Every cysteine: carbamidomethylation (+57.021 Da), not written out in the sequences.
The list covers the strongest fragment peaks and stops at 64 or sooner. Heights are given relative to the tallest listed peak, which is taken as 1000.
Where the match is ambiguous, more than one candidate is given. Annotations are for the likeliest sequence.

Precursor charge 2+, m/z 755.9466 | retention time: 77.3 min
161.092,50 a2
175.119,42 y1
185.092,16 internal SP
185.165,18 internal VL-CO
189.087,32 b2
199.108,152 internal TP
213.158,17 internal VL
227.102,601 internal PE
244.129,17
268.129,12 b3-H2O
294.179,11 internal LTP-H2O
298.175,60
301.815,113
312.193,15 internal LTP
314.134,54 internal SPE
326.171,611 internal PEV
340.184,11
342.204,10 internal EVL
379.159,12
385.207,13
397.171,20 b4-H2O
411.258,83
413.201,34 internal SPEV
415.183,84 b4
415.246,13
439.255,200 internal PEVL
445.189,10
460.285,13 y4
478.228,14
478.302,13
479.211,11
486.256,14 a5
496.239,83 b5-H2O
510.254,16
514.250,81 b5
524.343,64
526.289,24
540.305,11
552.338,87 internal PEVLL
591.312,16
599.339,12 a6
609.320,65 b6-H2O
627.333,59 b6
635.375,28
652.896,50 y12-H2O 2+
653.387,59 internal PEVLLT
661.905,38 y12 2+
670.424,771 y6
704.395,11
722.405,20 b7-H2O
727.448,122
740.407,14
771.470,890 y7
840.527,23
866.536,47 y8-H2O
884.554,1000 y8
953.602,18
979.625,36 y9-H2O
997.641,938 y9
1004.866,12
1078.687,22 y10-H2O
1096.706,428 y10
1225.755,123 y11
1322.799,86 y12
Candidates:
1. TSPEVLLTPLTIAR | confident
Modified residues: none | Formula: C68H119N17O21 | Calculated monoisotopic mass: 1509.8766 Da | Precursor error: +1.3 ppm | Explained intensity: 90% | Cleavages seen: 9 of 13 | Source protein: Actin-related protein 2/3 complex subunit 4 (SMACR_06801, A0A8S8ZJX5) | Observed mass: 1509.879 Da

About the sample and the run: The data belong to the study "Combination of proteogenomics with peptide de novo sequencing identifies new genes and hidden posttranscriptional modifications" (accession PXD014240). In terms of species, the sample is from Sordaria macrospora. Recorded for this sample: strain: R19027 (wild type); genotype: wild type; genome: PRJNA391581; material: mycelium; time: 7 days; medium: BMM liquid medium; method: trypsin digestion, pH 8. Digestion of the proteins employed trypsin.